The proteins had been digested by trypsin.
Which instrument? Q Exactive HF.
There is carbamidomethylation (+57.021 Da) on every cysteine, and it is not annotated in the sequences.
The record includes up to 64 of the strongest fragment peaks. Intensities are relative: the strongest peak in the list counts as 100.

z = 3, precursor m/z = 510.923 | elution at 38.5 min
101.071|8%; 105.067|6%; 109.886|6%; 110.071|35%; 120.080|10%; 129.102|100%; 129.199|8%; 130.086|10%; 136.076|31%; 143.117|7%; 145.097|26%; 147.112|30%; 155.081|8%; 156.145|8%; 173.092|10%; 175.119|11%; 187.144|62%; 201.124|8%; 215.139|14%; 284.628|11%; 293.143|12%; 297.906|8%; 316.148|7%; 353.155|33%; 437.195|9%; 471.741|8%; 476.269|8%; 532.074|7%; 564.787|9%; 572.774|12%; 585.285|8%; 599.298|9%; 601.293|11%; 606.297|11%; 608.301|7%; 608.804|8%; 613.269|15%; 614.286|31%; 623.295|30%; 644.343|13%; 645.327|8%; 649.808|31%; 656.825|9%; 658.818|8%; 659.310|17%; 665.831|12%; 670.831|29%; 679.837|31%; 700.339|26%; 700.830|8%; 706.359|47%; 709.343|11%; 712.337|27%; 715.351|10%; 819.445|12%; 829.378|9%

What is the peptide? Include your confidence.
TVDSRLFSFSESR 99%

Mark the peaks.
706.359 → y12-H2O++
712.337 → y6
819.445 → b7
665.831 → y11++
175.119 → y1
120.080 → immonium F
715.351 → y12++
656.825 → y11-H2O++
599.298 → y10-H2O++
564.787 → y9++
201.124 → b2
608.804 → y10++ iso1
316.148 → b3
608.301 → y10++

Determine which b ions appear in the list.
b2, b3 and b7.